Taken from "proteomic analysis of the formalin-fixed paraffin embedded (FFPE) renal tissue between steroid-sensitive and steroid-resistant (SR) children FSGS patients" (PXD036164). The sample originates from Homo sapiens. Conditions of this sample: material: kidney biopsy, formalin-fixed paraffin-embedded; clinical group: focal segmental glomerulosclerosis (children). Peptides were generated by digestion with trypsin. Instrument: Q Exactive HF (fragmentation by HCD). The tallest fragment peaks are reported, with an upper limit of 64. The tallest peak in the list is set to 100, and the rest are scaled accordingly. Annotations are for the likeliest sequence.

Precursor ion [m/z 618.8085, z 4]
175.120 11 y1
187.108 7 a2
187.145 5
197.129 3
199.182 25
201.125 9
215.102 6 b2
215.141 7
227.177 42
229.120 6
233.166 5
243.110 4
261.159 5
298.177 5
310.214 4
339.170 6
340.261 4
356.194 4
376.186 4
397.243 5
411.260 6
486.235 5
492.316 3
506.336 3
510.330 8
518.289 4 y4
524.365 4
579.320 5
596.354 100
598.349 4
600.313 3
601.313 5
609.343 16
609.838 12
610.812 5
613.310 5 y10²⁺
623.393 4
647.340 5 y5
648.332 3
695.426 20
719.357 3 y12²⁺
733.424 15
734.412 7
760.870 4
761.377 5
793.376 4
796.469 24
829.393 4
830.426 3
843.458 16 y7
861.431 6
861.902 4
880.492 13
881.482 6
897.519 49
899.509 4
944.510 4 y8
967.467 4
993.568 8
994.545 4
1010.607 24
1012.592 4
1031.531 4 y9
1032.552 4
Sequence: VDLFYLHM(+15.99)PDH(+57.02)STPVEETLR
ID confidence: 35%
Precursor neutral mass: 2471.205 Da